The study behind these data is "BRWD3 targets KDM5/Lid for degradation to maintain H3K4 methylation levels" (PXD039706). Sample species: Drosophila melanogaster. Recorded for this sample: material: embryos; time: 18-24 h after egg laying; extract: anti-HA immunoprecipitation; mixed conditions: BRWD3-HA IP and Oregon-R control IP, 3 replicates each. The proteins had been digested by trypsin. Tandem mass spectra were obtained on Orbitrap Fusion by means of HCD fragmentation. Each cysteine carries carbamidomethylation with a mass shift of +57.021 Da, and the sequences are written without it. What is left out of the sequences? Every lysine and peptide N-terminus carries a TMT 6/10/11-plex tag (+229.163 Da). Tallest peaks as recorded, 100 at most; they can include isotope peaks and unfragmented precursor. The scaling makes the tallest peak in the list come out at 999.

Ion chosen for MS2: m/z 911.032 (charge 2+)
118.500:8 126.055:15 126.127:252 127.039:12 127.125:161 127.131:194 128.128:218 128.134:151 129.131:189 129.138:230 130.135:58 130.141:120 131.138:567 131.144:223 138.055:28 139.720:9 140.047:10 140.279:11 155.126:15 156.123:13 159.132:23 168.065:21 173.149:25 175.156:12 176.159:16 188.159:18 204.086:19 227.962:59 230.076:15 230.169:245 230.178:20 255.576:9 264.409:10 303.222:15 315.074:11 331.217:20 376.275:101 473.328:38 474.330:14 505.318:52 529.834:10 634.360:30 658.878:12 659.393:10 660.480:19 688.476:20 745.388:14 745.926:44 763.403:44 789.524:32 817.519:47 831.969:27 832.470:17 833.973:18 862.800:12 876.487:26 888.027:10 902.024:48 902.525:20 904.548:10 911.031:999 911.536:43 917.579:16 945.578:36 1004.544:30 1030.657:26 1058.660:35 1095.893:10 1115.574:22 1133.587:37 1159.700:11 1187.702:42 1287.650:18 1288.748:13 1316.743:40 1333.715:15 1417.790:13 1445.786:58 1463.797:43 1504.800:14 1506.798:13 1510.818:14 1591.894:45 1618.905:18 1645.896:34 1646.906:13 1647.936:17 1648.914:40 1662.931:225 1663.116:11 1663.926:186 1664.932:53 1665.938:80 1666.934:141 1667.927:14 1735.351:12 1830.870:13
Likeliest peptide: TKEQLEEEK
How sure: confident
Modified residues: only the fixed ones | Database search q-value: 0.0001 | Order taken from the database: none
Explained peaks: tag reporter (126.127) | tag reporter (127.125) | tag reporter (127.131) | tag reporter (128.128) | tag reporter (128.134) | tag reporter (129.131) | tag reporter (129.138) | tag reporter (130.135) | tag reporter (130.141) | tag reporter (131.138) | tag reporter (131.144) | intact tag (230.169) | a(1) (303.222) | b(1) (331.217) | y(1) (376.275) | y(2) (505.318) | b(5) 2+ (529.834) | y(3) (634.360) | b(7) 2+ (658.878) | a(2) (660.480) | b(2) (688.476) | y(4)-H2O (745.388) | y(8) 2+ (745.926) | y(4) (763.403) | a(3) (789.524) | b(3) (817.519) | y(5) (876.487) | p-H2O 2+ (902.024) | p-H2O 2+ isotope (902.525) | p 2+ (911.031) | p 2+ isotope (911.536) | a(4) (917.579) | b(4) (945.578) | y(6) (1004.544) | b(5) (1058.660) | y(7)-H2O (1115.574) | y(7) (1133.587) | a(6) (1159.700) | b(6) (1187.702) | a(7) (1288.748) | b(7) (1316.743) | a(8) (1417.790) | b(8) (1445.786)